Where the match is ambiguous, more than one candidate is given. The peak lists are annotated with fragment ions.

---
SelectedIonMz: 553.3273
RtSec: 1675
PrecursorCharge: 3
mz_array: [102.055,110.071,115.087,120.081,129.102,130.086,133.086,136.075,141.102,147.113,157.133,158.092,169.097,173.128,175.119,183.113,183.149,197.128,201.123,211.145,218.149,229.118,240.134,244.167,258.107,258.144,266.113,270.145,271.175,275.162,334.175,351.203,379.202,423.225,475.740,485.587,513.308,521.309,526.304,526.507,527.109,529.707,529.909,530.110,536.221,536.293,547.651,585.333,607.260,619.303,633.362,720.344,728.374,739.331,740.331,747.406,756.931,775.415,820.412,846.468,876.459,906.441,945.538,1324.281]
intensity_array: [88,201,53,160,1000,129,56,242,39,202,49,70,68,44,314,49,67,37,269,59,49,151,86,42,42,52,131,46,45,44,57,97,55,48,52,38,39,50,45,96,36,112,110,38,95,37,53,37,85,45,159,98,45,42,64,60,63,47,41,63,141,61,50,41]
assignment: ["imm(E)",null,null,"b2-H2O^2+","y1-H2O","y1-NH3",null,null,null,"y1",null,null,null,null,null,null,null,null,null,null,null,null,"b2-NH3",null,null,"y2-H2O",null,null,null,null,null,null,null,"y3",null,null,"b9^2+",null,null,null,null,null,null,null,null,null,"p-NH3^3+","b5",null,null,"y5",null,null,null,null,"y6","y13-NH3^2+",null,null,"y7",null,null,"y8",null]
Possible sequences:
1. KQEAKKVVNPLFEK (confidence 99%)
Error: +2.3 ppm
Matched intensity: 38%
Bond coverage: 7 of 13
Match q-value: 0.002
Protein: Large ribosomal subunit protein eL8 (RPL7A, P62424)
Protein positions: 21-34
Organism: Homo sapiens
Neutral mass: 1656.960 Da

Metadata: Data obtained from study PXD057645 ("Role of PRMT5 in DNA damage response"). In terms of species, the sample is from Homo sapiens. Proteolysis: trypsin. Which instrument and fragmentation? Orbitrap Exploris 240 and HCD.